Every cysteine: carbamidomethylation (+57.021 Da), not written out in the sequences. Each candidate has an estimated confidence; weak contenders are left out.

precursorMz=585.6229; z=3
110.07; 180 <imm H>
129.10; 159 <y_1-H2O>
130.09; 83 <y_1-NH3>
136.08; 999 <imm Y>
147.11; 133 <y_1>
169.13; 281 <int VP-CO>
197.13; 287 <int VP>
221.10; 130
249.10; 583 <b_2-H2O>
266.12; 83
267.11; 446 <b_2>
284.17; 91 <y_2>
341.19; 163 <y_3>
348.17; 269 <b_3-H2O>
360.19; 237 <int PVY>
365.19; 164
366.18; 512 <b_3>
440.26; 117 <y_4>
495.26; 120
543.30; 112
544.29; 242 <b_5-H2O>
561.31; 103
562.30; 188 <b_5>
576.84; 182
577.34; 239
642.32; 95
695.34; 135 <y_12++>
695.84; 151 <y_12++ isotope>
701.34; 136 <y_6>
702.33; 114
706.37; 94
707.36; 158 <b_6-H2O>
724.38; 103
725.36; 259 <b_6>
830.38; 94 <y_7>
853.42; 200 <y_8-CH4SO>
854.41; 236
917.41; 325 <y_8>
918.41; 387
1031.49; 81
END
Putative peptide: Q[+0.9840]HVPVYISENM[+15.9949]VGHK, probability 80% / anything else, probability 20%

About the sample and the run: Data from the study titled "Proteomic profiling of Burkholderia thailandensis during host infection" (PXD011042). The study covers Homo sapiens and Burkholderia thailandensis. Proteins were cut into peptides with trypsin. The instrument in this experiment was Q Exactive.